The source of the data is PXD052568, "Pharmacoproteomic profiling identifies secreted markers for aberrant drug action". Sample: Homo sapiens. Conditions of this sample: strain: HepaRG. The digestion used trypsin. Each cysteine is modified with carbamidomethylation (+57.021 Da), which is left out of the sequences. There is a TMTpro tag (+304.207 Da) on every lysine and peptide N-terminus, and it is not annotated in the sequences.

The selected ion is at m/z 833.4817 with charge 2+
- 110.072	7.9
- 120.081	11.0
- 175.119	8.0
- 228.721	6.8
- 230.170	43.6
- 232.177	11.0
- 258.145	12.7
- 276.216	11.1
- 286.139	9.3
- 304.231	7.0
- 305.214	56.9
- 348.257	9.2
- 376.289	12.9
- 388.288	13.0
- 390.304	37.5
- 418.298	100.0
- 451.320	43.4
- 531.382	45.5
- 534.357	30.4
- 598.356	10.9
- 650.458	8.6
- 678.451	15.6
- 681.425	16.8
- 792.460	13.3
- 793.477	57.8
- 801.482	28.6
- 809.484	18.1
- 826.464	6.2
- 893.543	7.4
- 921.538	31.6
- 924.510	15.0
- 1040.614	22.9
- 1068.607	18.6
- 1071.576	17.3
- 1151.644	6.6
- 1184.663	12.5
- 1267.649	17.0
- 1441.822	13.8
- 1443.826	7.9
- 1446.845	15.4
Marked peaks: 451.320 (y1 +K) | 598.356 (y2 +M[Oxidation]) | 418.298 (b1 +L) | 531.382 (b2 +L) | 678.451 (b3 +F) | 793.477 (b4 +D) | 921.538 (b5 +Q) | 1068.607 (b6 +F) | 534.357 (y2-CH4SO) | 681.425 (y3-CH4SO) | 809.484 (y4-CH4SO) | 924.510 (y5-CH4SO) | 1071.576 (y6-CH4SO) | 1184.663 (y7-CH4SO) | 1151.644 (b7-CH4SO) | 390.304 (a1) | 650.458 (a3) | 893.543 (a5) | 1040.614 (a6) | 801.482 (precursor-CH4SO 2+) | 120.081 (imm(F)) | 305.214 (whole tag)
Ranked matches:
1) LLFDQFM[Oxidation]K	confident
PTMs: oxidation on M7; Theoretical neutral mass: 1664.9457 Da; Bonds covered: 7 of 7; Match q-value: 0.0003; Source protein: Acyl-coenzyme A thioesterase THEM4 (THEM4, Q5T1C6); Position in protein: 59-66; Organism: Homo sapiens; Observed mass: 1664.949 Da